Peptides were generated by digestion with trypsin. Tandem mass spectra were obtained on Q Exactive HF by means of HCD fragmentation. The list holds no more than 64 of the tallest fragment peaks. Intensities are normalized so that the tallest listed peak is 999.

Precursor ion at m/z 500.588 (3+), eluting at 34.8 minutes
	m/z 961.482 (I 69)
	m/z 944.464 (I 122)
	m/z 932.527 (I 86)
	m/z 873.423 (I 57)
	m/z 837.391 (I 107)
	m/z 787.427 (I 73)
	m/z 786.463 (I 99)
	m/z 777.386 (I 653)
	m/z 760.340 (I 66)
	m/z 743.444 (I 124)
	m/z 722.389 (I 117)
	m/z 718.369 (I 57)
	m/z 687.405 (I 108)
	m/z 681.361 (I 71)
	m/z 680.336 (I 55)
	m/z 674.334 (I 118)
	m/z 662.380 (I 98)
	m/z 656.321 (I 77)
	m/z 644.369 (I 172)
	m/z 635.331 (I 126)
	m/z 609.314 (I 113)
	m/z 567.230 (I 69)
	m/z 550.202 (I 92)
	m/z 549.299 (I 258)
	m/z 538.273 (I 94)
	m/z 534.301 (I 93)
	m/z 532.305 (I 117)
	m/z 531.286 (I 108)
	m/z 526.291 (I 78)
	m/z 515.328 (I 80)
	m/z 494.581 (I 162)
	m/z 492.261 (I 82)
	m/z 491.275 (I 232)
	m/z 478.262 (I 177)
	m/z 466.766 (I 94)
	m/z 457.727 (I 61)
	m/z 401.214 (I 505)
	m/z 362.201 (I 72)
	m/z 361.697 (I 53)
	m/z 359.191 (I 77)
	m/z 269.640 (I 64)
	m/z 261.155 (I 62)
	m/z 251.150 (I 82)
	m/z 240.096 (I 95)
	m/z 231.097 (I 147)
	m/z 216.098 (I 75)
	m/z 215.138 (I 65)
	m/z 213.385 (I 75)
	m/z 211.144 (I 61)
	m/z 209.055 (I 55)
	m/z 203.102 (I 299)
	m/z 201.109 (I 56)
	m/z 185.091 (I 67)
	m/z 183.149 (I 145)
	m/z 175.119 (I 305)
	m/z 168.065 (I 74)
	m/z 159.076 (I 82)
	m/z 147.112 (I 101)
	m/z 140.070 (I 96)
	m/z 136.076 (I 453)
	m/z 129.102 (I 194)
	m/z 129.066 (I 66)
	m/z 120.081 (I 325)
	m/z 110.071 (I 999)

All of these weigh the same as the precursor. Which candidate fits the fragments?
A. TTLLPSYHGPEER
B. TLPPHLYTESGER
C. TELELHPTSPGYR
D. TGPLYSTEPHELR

Candidate C, TELELHPTSPGYR. The b and y ions that match come to 2 for A, 2 for B, 7 for C and 2 for D.

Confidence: very strong
Fragment ions:
- 110.07: imm(H)
- 136.08: imm(Y)
- 175.12: y1
- 203.10: a2
- 231.10: b2
- 457.73: y8^2+
- 492.26: y4
- 494.58: parent-H2O^3+
- 635.33: y11^2+
- 680.34: y6
- 777.39: y7